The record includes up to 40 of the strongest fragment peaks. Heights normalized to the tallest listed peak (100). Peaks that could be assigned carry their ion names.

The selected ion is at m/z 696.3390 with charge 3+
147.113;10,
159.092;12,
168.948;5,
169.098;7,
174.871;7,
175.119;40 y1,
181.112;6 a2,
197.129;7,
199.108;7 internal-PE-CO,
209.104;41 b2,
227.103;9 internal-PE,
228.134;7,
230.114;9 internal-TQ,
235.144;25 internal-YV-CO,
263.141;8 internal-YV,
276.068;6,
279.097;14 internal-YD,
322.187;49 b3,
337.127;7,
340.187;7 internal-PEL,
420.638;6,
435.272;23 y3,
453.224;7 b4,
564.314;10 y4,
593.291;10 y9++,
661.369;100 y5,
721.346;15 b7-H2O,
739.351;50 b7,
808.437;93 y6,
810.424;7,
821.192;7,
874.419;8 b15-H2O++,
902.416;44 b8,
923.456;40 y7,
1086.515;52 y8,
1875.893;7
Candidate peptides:
1. AHLMGTQYVYDFPELFR 0.99
Modified residues: none | Elemental formula: C98H139N23O26S | Theoretical neutral mass: 2085.9982 Da | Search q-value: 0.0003 | Protein's organism: Sordaria macrospora | Residues the ladder does not order: A1-H2, G5-Q7, L15-F16

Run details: The sample analysed here came from Sordaria macrospora. Digested with trypsin. Source instrument: Q Exactive HF. Peaks come from MaxQuant's processed lists, in which most multiply charged fragments are given as 1+.